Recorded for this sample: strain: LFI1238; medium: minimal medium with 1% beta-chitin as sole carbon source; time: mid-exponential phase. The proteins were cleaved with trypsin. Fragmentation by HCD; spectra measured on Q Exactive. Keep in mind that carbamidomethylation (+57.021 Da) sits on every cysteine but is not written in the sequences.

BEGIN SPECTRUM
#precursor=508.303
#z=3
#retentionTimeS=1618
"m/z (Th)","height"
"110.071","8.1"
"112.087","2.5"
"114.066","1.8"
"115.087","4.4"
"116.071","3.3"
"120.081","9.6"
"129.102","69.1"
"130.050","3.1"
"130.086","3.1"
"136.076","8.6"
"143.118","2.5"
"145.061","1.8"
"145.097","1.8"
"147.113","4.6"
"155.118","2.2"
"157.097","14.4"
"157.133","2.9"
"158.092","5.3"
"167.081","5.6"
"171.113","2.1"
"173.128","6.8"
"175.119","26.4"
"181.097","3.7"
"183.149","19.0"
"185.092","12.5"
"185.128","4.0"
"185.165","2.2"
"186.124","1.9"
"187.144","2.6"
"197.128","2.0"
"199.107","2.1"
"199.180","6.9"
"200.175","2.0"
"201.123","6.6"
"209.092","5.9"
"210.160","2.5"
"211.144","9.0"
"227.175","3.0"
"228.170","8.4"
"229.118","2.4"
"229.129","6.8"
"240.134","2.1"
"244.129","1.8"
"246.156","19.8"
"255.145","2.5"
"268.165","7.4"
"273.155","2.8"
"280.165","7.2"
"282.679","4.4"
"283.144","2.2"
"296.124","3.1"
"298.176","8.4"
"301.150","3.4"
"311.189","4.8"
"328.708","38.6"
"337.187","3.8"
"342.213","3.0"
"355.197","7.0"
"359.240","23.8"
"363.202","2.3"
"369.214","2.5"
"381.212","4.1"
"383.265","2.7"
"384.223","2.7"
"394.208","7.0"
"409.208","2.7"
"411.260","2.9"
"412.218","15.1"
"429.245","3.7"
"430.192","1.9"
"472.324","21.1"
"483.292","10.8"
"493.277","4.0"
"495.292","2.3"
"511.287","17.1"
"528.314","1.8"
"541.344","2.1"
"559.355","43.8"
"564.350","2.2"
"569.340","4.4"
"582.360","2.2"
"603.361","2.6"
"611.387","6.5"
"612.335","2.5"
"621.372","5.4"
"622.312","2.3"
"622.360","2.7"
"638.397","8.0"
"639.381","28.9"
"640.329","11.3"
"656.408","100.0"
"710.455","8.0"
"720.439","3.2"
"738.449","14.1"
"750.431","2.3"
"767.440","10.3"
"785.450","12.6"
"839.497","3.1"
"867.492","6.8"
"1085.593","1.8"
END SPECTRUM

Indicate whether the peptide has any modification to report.
No reportable modification.

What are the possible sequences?
KVPLGSGVEPSLIAR - near certain

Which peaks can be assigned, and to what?
y(6) (656.408), internal GV-28 (129.102), y(5) (559.355), y(6)(2+) (328.708), b(7) (639.381), y(1) (175.119), y(3) (359.240), y(4) (472.324), y(2) (246.156), internal PLGSGV (511.287), internal PLGSG (412.218), internal GV (157.097), b(8) (738.449), y(7) (785.450), internal PS (185.092), y(7)-18 (767.440), b(2)-17 (211.144), internal PSL (298.176), b(2) (228.170), y(6)-18 (638.397), a(8) (710.455), internal PLG (268.165), internal PSL-18 (280.165), internal PLGS (355.197), internal LI-28 (199.180), y(2)-17 (229.129), internal SL-28 (173.128), b(9) (867.492), internal SL (201.123), a(7) (611.387), internal PS-18 (167.081), b(7)-18 (621.372), y(1)-17 (158.092), b(7)-18(2+) (311.189), b(6)-18(2+) (282.679), internal IA (185.128), internal GSGV (301.150), b(8)-18 (720.439), a(9) (839.497), internal LI (227.175), y(3)-17 (342.213), internal IA-28 (157.133), internal PSLI (411.260), b(7)-17 (622.360), y(7)-18(2+) (384.223), internal LG-28 (143.118), imm(R-17) (112.087), b(2)-18 (210.160), internal VE (229.118), b(6) (582.360), b(6)-18 (564.350), y(5)-18 (541.344), internal LG (171.113), internal VP (197.128), a(2) (200.175), internal GS (145.061), y(11) (1085.593), internal SGV (244.129)

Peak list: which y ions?
y1, y2, y3, y4, y5, y6, y7 and y11.

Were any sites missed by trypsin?
Missed cleavage count: 1; located after K1.

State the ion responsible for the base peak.
Peak at m/z 656.408, assigned y(6): the last 6 residues (PSLIAR), charge 1+.

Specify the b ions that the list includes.
b2, b6, b7, b8 and b9.